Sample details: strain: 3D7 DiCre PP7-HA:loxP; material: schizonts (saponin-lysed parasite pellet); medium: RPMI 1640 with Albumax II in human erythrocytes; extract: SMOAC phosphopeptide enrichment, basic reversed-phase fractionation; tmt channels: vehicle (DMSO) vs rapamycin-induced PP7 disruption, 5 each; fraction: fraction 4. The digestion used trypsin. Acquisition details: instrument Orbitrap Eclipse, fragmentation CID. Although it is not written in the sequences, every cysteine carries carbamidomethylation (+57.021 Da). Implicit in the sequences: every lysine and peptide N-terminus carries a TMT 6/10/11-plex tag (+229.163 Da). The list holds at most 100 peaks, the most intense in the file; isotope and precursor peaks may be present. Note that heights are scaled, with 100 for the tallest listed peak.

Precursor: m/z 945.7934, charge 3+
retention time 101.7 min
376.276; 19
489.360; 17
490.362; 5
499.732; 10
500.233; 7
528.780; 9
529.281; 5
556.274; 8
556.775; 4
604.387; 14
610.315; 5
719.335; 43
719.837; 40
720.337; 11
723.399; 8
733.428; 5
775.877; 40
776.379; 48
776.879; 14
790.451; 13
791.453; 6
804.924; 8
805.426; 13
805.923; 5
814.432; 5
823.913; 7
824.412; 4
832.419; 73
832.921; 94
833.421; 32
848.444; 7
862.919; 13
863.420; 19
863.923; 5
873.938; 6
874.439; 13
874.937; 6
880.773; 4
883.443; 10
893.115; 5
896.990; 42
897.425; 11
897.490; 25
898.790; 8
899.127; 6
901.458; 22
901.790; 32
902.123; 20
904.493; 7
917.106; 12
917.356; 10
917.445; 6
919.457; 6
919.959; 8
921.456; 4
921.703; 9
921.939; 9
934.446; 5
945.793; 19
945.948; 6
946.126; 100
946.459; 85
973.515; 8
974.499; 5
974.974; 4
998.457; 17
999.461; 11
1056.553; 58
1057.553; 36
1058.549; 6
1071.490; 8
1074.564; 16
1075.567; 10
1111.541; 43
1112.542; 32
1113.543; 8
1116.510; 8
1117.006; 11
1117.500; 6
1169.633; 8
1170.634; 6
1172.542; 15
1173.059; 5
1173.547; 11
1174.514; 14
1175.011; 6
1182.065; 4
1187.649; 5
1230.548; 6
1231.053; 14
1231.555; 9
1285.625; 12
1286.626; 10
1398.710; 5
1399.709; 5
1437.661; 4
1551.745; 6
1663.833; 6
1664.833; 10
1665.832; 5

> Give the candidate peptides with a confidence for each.
ENHLCDLPNDIITS[+79.9663]NGEDIK, probability 98%

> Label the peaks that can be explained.
376.276 is y(1) | 489.360 is y(2) | 490.362 is y(2) 13C | 499.732 is b(6)(2+) | 500.233 is b(6)(2+) 13C | 556.274 is b(7)(2+) | 556.775 is b(7)(2+) 13C | 604.387 is y(3) | 610.315 is b(3) | 719.335 is b(10)(2+) | 719.837 is b(10)(2+) 13C | 720.337 is b(10)(2+) 13C2 | 723.399 is b(4) | 733.428 is y(4) | 775.877 is b(11)(2+) | 776.379 is b(11)(2+) 13C | 776.879 is b(11)(2+) 13C2 | 790.451 is y(5) | 791.453 is y(5) 13C | 823.913 is b(12)-NH3(2+) | 824.412 is b(12)-NH3(2+) 13C | 832.419 is b(12)(2+) | 832.921 is b(12)(2+) 13C | 833.421 is b(12)(2+) 13C2 | 862.919 is y(13)(2+) | 863.420 is y(13)(2+) 13C | 863.923 is y(13)(2+) 13C2 | 873.938 is b(13)-H2O(2+) | 904.493 is y(6) | 919.457 is y(14)(2+) | 919.959 is y(14)(2+) 13C | 945.793 is parent(3+) | 973.515 is y(7)-H3PO4 | 998.457 is b(6) | 999.461 is b(6) 13C | 1071.490 is y(7) | 1074.564 is y(8)-H3PO4 | 1075.567 is y(8)-H3PO4 13C | 1111.541 is b(7) | 1112.542 is b(7) 13C | 1113.543 is b(7) 13C2 | 1172.542 is y(8) | 1173.059 is y(18)-H2O(2+) | 1173.547 is y(8) 13C | 1182.065 is y(18)(2+) | 1187.649 is y(9)-H3PO4 | 1230.548 is b(19)(2+) | 1231.053 is b(19)(2+) 13C | 1231.555 is b(19)(2+) 13C2 | 1285.625 is y(9) | 1286.626 is y(9) 13C | 1398.710 is y(10) | 1399.709 is y(10) 13C | 1437.661 is b(10) | 1663.833 is b(12) | 1664.833 is b(12) 13C | 1665.832 is b(12) 13C2

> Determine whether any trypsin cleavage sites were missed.
No missed cleavages.